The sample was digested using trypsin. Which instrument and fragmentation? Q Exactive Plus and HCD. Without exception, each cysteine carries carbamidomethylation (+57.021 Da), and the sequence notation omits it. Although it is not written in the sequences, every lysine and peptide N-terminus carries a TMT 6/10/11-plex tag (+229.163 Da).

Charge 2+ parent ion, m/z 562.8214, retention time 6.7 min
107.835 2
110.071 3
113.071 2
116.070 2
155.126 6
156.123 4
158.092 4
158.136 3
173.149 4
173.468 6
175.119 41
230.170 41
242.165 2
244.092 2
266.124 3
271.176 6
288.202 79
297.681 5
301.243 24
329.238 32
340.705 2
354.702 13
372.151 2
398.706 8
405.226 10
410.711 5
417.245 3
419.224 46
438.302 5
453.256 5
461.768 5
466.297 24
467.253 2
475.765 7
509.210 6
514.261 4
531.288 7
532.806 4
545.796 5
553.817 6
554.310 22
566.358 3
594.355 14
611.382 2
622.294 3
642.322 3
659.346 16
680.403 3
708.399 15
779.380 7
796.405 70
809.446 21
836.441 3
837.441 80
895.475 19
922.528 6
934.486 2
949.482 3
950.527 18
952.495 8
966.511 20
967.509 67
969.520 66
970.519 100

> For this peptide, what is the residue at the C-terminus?
R, arginine.

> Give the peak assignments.
immonium H: 110.07
y1-NH3: 158.09
y1: 175.12
tag ion: 230.17
internal-NE: 244.09
internal-HQ: 266.12
y2-NH3: 271.18
y2: 288.20
a1: 301.24
b1: 329.24
b4++: 354.70
internal-QNE: 372.15
y6++: 398.71
b5-NH3++: 410.71
y3: 417.25
b5++: 419.22
a2: 438.30
b2: 466.30
b6-NH3++: 467.25
b6++: 475.77
internal-HQNE: 509.21
y4-NH3: 514.26
y4: 531.29
precursor-H2O++: 553.82
precursor-NH3++: 554.31
a3: 566.36
b3: 594.36
y5-NH3: 642.32
y5: 659.35
a4: 680.40
b4: 708.40
y6-NH3: 779.38
y6: 796.41
a5: 809.45
b5: 837.44
a6: 922.53
b6: 950.53

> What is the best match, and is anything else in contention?
VHQNEIR
Confidence in the match: 99%